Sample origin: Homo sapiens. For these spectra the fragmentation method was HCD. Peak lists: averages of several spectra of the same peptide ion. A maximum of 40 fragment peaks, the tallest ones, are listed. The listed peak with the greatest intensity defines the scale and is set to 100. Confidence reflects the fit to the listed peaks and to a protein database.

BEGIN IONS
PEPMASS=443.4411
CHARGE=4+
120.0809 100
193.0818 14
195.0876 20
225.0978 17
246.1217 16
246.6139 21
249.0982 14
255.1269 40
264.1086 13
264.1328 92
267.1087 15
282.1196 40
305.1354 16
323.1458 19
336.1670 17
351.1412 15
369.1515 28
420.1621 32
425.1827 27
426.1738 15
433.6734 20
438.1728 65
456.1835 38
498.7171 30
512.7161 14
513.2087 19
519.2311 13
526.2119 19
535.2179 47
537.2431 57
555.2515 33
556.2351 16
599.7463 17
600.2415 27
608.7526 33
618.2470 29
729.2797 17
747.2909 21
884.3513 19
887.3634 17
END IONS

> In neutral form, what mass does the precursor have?
Multiplying (m/z − 1.00728) by 4 gives a neutral mass of 1769.735 Da.

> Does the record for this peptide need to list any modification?
The answer is no.

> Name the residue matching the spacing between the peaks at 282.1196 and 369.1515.
Here the gap is 87.0319, a match for serine (S) with its residue mass of 87.0320.

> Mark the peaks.
immonium F (120.0809) | b5-H2O (438.1728) | b6-H2O (537.2431) | y11++ (535.2179) | b3 (282.1196) | b5 (456.1835) | y12++ (608.7526) | b6 (555.2515) | y7 (618.2470) | b4 (369.1515) | y7-H2O (600.2415) | y8 (747.2909) | GH internal (195.0876) | y9-H2O++ (433.6734) | GQH internal (323.1458) | y9 (884.3513) | y6-H2O (513.2087) | y11-H2O++ (526.2119) | y8-H2O (729.2797) | y12-H2O++ (599.7463) | HS internal (225.0978) | b4-H2O (351.1412) | HE internal (267.1087) | y2 (193.0818) | HE-H2O internal (249.0982) | b3-H2O (264.1086)

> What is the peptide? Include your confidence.
1. SGHSSVFGQHESGSGHSS (99%)

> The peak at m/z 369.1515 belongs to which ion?
That peak, m/z 369.1515, is b4: the first 4 residues (SGHS), charge 1+.

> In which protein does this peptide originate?
Hornerin (HRNR, Q86YZ3), residues 1278 to 1295.